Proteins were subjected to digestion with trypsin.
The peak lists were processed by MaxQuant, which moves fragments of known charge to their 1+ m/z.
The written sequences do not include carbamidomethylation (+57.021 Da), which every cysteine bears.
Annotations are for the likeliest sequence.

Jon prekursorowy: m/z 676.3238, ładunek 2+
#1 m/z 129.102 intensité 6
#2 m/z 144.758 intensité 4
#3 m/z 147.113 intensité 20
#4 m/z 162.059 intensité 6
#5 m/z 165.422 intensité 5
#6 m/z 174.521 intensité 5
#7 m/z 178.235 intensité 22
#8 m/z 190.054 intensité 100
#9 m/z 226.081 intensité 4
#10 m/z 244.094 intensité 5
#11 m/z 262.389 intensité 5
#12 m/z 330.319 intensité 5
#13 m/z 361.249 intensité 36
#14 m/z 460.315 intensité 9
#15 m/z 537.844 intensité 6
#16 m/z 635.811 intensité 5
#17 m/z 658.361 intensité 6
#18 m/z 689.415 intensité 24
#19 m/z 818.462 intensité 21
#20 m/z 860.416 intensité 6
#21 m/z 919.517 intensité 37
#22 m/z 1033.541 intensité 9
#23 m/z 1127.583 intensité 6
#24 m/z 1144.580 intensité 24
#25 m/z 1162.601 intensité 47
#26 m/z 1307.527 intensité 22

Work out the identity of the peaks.
129.102 (y(1)-H2O), 147.113 (y(1)), 162.059 (a(1)), 190.054 (b(1)), 226.081 (int. EN-H2O), 244.094 (int. EN), 361.249 (y(3)), 460.315 (y(4)), 689.415 (y(6)), 818.462 (y(7)), 919.517 (y(8)), 1033.541 (y(9)), 1144.580 (y(10)-H2O), 1162.601 (y(10))

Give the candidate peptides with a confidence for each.
(ac)-M(ox)ENTETQVTIK
Estimated probability: 0.99